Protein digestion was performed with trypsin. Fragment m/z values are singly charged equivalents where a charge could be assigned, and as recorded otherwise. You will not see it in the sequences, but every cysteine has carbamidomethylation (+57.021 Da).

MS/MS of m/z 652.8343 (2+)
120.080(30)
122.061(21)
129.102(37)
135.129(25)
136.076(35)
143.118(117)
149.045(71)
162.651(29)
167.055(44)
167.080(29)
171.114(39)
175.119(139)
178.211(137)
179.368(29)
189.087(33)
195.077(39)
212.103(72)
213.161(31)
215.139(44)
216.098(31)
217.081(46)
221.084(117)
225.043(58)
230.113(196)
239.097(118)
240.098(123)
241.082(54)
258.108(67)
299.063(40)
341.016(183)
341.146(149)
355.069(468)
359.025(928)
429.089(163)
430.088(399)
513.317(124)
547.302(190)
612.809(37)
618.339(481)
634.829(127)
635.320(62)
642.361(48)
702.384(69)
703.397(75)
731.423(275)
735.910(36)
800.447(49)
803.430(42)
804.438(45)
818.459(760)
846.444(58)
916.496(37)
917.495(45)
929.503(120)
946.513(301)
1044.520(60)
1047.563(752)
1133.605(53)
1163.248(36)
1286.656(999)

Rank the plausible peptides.
1) QETQSLACVLR	99%

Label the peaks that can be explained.
y7 818.46, y9 1047.56, y5 618.34, y8 946.51, y6 731.42, a2 230.11, y4 547.30, b3-H2O 341.15, y1 175.12, b2-H2O 240.10, b2 258.11, b2-NH3 241.08, y7-H2O 800.45, int VL 213.16, int QS 216.10

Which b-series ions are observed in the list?
b2.

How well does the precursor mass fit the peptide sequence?
Calculated m/z: 652.8350; error: -1.1 ppm.

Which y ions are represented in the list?
y1, y4, y5, y6, y7, y8 and y9.

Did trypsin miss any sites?
None present.